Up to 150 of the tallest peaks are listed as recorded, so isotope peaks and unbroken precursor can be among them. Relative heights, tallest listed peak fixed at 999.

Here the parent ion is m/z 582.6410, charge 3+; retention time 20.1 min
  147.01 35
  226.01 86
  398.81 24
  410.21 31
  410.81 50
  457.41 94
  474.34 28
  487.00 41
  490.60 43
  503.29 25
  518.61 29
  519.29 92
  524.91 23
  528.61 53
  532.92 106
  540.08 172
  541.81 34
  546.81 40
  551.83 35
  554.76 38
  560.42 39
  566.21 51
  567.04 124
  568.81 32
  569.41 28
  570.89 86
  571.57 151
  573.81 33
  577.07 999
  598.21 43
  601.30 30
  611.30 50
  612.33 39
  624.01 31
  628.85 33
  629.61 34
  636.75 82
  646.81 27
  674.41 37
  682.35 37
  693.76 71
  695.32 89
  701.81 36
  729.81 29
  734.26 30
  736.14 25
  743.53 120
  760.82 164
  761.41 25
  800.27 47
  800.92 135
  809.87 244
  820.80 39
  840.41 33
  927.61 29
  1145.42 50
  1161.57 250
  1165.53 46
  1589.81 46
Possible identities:
#1 KPMVGNNVSHAHNVNK, 99%
Modifications: none
Molecular formula: C73H120N26O22S
Share of listed intensity explained: 53%
Backbone bonds with an ion: 13 of 15
Protein: Large ribosomal subunit protein bL28 (rpmB, A0A975GK99)
Location: 11-26
Species: Desulfonema magnum
Order not shown by the fragments: V4-N6
Identified fragments:
147.01  y1
474.34  y4
611.30  y5
682.35  y6
410.21  y7²⁺
503.29  y9²⁺
560.42  y10²⁺
695.32  y13²⁺
760.82  y14²⁺
809.87  y15²⁺
540.08  y15³⁺
226.01  b2
840.41  b8
927.61  b9
532.92  b10²⁺
693.76  b13²⁺
743.53  b14²⁺
636.75  b12²⁺ or y12-H2O²⁺
577.07  prec-H2O³⁺

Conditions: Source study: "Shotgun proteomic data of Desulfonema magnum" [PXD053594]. Taxon: Desulfonema magnum str. Montpellier. Experimental condition: material: cells; medium: succinate; extract: whole-cell lysate, in-solution tryptic digest (shotgun). The proteins underwent trypsin digestion. Run on Bruker Daltonics amaZon series. Fragment masses are of low resolution, good to about 0.5 m/z.